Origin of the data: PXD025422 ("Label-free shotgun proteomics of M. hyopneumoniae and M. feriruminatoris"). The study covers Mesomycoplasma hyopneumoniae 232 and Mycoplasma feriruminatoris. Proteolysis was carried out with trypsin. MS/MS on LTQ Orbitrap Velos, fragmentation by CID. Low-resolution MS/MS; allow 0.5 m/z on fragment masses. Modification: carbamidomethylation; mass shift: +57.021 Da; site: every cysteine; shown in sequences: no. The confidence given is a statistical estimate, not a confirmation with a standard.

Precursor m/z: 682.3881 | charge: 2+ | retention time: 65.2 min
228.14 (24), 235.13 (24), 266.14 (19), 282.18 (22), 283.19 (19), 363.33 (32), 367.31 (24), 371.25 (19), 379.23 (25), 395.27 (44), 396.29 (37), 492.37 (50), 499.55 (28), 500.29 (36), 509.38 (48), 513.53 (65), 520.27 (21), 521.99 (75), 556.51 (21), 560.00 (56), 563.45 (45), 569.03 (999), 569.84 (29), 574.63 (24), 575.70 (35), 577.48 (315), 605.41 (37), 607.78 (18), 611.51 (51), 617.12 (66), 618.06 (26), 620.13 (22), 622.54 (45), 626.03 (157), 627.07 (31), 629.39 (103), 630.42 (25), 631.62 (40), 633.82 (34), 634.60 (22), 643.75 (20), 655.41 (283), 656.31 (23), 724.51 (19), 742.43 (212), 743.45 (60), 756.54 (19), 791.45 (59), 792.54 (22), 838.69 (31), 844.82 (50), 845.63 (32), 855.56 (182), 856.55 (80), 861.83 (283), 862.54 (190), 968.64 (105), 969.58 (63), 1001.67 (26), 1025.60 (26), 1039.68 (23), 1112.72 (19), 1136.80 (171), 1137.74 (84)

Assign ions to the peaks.
371.25 is y3 +SHK, 500.29 is y4 +E, 629.39 is y5 +E, 742.43 is y6 +I, 855.56 is y7 +I, 968.64 is y8 +L, 1039.68 is y9 +A, 1136.80 is y10 +P, 569.03 is y10(2+), 626.03 is y11(2+) +N, 228.14 is b2 +IN, 396.29 is b4 +PA, 509.38 is b5 +L, 622.54 is b6 +I, 724.51 is y6-H2O, 379.23 is b4-NH3, 492.37 is b5-NH3, 605.41 is b6-NH3, 630.42 is y5 iso1, 743.45 is y6 iso1, 856.55 is y7 iso1, 969.58 is y8 iso1, 1137.74 is y10 iso1

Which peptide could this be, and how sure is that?
INPALIIEESHK (confidence 90%)